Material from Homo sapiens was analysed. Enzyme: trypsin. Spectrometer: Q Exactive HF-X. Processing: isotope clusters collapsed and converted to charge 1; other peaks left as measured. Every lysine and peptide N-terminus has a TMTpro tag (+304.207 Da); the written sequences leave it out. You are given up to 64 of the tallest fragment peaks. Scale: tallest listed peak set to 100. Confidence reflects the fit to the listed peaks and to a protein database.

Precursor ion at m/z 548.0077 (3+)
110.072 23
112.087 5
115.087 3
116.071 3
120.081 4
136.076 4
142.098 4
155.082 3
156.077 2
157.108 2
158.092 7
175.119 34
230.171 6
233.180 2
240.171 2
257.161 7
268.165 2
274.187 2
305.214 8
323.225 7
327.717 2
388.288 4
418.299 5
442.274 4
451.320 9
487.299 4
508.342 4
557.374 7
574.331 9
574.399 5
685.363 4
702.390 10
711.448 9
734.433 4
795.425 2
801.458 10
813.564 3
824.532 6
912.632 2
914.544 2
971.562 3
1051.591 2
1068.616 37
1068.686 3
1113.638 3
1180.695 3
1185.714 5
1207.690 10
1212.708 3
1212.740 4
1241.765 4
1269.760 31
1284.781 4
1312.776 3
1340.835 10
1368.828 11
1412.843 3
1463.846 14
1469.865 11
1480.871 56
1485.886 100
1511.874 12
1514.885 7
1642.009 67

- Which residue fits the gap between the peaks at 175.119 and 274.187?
  It works out to 99.068, which fits valine (V) (residue mass 99.068).

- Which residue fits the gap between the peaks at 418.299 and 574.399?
  Gap of 156.100 observed, consistent with residue mass 156.101 for arginine (R).

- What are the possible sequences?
  LRPGIVQSGGVVR, probability 99%

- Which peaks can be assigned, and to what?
  112.087: imm R-NH3
157.108: y1-H2O
158.092: y1-NH3
175.119: y1
257.161: y2-NH3
268.165: internal-PGI
274.187: y2
305.214: cleaved tag
327.717: b3-NH3^2
418.299: b1
487.299: y5
557.374: b2-NH3
574.331: y6
574.399: b2
685.363: y7-NH3
702.390: y7
711.448: b4-NH3
801.458: y8
824.532: b5-NH3
914.544: y9
971.562: y10
1051.591: y11-NH3
1068.616: y11
1068.686: b7
1207.690: y12-NH3
1212.740: b9
1241.765: a10
1269.760: b10
1340.835: a11
1368.828: b11
1642.009: parent

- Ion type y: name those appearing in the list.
  y1, y2, y5, y6, y7, y8, y9, y10 and y11.